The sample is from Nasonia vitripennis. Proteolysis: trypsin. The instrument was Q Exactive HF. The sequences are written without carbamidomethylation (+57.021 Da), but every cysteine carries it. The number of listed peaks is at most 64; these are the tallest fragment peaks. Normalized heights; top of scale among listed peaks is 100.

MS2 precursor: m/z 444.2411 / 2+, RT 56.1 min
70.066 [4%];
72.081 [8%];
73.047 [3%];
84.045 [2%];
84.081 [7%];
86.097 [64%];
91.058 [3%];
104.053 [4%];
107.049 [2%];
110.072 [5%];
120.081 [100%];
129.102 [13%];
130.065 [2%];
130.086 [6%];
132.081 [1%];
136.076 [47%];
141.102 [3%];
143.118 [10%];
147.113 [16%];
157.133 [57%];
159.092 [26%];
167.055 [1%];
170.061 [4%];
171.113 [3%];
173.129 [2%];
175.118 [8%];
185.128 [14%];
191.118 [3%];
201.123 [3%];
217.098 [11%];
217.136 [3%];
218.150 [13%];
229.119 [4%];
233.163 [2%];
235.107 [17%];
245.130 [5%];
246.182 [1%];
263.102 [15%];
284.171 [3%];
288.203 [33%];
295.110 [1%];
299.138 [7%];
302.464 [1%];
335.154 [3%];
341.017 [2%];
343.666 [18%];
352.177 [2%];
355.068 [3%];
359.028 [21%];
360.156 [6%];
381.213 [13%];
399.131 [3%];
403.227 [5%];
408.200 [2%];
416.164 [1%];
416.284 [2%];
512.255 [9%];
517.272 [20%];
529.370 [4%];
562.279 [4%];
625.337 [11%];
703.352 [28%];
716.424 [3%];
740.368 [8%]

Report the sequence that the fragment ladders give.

The precursor sits at m/z 444.2411 with charge 2+, so the neutral mass is 886.468 Da.

y ions: C-terminus first, starting mass water plus a proton (19.018):
y1 175.118: +156.100 = R
y2 288.203: +113.085 = L/I
y3 403.227: +115.024 = D
y4 517.272: +114.045 = N
y5 703.352: +186.080 = W
Difference between MH+ and the last y ion: 184.12 = a gap (could be A + L/I, in either order)

Sequence with mass gaps: [gap 184.12]WNDLR. Mass does not tell L from I, so L stands for either.

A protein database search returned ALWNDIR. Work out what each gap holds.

AL weighs 184.121, for the gap of 184.12.
The whole peptide comes to 886.466 Da, against 886.468 measured.

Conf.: 99%
Ions assigned: imm(L/I) = 86.097, a2 = 157.133, y2 = 288.203, y5 = 703.352, imm(W) = 159.092, y4 = 517.272, y5-NH3(2+) = 343.666, b2 = 185.128, y1 = 175.118, y3 = 403.227, y5(2+) = 352.177